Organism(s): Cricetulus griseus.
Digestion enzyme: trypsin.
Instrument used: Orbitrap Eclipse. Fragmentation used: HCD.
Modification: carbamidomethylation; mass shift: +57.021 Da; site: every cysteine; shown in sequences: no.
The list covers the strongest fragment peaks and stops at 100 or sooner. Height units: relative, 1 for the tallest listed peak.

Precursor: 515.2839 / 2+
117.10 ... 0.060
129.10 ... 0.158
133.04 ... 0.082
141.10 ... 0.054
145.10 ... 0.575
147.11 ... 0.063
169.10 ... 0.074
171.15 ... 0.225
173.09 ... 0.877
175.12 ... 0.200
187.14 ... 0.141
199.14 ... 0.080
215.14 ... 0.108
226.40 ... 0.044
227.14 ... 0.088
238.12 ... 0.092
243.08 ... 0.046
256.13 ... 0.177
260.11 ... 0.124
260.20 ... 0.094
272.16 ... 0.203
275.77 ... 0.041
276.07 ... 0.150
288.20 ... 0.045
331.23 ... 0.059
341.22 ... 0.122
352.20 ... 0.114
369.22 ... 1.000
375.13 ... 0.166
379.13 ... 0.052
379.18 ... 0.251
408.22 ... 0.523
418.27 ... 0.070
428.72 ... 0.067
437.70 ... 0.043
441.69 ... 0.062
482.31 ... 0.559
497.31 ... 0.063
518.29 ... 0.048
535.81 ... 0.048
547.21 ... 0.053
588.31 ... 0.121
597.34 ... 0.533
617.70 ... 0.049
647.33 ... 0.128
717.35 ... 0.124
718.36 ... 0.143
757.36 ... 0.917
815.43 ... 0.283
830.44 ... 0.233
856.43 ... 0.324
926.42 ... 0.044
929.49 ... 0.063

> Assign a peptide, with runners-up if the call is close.
1. LTPAEETLR | 90%

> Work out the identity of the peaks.
175.12 = y1 +R, 288.20 = y2 +L, 518.29 = y4 +ET, 647.33 = y5 +E, 815.43 = y7 +PA, 408.22 = y7(2+), 215.14 = b2 +LT, 187.14 = a2
Likely also present: TAVCDIPPR (2+), giving 173.09 = b2, 272.16 = b3, 369.22 = y3, 482.31 = y4, 547.21 = b5, 597.34 = y5, 757.36 = y6, 856.43 = y7